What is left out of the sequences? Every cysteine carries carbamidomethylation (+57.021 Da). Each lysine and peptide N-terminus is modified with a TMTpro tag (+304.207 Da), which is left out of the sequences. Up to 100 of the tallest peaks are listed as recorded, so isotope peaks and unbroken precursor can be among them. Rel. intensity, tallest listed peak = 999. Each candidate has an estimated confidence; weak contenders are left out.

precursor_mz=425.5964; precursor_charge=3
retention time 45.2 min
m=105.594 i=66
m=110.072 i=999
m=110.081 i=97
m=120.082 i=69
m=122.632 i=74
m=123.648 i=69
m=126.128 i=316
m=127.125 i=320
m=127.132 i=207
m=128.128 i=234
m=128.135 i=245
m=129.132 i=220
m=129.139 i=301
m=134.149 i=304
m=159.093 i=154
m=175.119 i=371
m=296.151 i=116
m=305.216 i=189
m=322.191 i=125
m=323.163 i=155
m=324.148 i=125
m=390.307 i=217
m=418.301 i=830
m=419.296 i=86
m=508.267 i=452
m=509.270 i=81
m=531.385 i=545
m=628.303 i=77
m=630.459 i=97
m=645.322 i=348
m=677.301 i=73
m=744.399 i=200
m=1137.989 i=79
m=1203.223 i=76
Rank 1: LIVHWFR [0.99]
Modifications: only the fixed ones
Calculated mass: 1273.7620 Da
Precursor mass error: +4.2 ppm
Bonds covered: 6 of 6
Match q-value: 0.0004
From protein: Vacuolar protein sorting-associated protein 11 homolog (Vps11, Q91W86)
Protein positions: 274-280
Residues the ladder does not order: none
Peak labels: 110.07: immonium H, 120.08: immonium F, 126.13: tag reporter, 127.13: tag reporter, 127.13: tag reporter, 128.13: tag reporter, 128.14: tag reporter, 129.13: tag reporter, 129.14: tag reporter, 134.15: tag reporter, 159.09: immonium W, 175.12: y1, 296.15: internal HW-CO, 305.22: intact tag, 322.19: y2, 323.16: y4++, 324.15: internal HW, 390.31: a1, 418.30: b1, 508.27: y3, 509.27: y3 isotope, 531.39: b2, 628.30: y4-NH3, 630.46: b3, 645.32: y4, 744.40: y5

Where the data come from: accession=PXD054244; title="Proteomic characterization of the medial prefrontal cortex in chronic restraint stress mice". Sample origin: Mus musculus. Recorded for this sample: material: medial prefrontal cortex. Protein cleavage by trypsin. Instrument used: Orbitrap Fusion Lumos.